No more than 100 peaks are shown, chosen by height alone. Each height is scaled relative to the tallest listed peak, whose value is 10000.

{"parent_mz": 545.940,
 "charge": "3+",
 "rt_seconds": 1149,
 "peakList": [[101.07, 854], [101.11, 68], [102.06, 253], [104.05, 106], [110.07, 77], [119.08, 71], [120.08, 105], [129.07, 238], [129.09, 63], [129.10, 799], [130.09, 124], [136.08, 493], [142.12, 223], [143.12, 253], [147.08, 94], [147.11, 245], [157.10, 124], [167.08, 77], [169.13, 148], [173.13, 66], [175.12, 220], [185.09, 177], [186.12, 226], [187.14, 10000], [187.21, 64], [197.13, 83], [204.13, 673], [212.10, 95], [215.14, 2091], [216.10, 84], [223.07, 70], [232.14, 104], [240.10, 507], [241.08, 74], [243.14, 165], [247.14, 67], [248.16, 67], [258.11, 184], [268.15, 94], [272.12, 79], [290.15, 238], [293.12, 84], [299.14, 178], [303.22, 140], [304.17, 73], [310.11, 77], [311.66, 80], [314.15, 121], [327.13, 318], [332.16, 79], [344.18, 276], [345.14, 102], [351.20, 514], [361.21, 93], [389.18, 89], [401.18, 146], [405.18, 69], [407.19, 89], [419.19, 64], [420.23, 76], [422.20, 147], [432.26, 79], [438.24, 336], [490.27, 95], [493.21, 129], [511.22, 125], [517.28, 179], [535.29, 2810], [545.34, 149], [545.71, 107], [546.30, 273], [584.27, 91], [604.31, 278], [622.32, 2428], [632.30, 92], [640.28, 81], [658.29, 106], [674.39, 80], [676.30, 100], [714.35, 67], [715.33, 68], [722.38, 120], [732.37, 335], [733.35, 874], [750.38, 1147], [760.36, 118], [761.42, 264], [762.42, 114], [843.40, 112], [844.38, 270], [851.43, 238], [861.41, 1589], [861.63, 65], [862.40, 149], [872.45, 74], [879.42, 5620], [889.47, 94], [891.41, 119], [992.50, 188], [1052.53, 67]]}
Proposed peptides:
* KYYEYQSELEKR [high, 90%]
Modifications: none | Monoisotopic mass: 1634.7940 Da | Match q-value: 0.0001 | Source protein: Large ribosomal subunit protein mL46 (MRPL17, P36528) | Residues: 47-58 | Protein's organism: Saccharomyces cerevisiae | Order not fixed by the main ion series: K1-E4, E8-L9
Assignments: 101.07 is imm Q, 101.11 is a1, 102.06 is imm E, 136.08 is imm Y, 175.12 is y1, 303.22 is y2, 432.26 is y3, 584.27 is b4, 658.29 is b10-H2O++, 674.39 is y5, 761.42 is y6, 872.45 is y7-NH3, 889.47 is y7, 1052.53 is y8

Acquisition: Sample from Saccharomyces cerevisiae. Sample conditions: material: mitochondria; genotype: fmp40 deletion; method: Orbitrap Exploris 480, DDA positive mode. The peptides come from proteins digested with trypsin. How were the ions fragmented? By HCD.